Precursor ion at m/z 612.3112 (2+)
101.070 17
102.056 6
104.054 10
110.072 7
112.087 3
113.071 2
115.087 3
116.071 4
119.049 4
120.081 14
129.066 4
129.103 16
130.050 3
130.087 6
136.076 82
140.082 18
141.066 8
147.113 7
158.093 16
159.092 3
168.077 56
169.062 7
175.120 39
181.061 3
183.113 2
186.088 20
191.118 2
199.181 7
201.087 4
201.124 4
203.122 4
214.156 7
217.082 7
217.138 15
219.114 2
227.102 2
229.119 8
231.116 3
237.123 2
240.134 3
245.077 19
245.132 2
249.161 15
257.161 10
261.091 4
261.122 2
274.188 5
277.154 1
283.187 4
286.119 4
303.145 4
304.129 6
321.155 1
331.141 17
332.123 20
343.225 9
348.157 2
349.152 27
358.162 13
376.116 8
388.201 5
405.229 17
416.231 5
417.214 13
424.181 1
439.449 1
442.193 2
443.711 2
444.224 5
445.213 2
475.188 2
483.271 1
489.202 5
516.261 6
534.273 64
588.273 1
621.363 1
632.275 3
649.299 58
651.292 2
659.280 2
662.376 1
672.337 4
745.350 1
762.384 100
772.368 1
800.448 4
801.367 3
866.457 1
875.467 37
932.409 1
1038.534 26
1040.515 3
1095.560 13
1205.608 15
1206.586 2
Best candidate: QGYILDEMVR (99%)
Mods: none | Elemental formula: C53H86N14O17S | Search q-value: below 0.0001 | Protein match: peptidoglycan glycosyltransferase (HMPREF9195_01813, A0AA87TED0) | Neutral mass: 1222.608 Da
Annotation: 175.120 y(1); 274.188 y(2); 405.229 y(3); 534.273 y(4); 649.299 y(5); 762.384 y(6); 875.467 y(7); 1038.534 y(8); 1095.560 y(9); 186.088 b(2); 349.152 b(3); 257.161 y(2)-NH3; 388.201 y(3)-NH3; 516.261 y(4)-H2O; 632.275 y(5)-NH3; 745.350 y(6)-NH3; 168.077 b(2)-H2O; 169.062 b(2)-NH3; 331.141 b(3)-H2O; 332.123 b(3)-NH3; 444.224 b(4)-H2O; 445.213 b(4)-NH3; 672.337 b(6)-H2O; 101.070 a(1); 158.093 a(2); 321.155 a(3); 201.124 int. LD-CO; 203.122 int. MV-CO; 217.082 int. DE-CO; 229.119 int. LD; 231.116 int. MV; 245.077 int. DE; 249.161 int. YI-CO; 261.091 int. EM; 277.154 int. YI; 358.162 int. LDE; 376.116 int. DEM; 475.188 int. DEMV; 489.202 int. LDEM; 102.056 imm. E; 104.054 imm. M; 112.087 imm. R-NH3; 136.076 imm. Y

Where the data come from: The proteins underwent trypsin digestion. Data acquired on Q Exactive.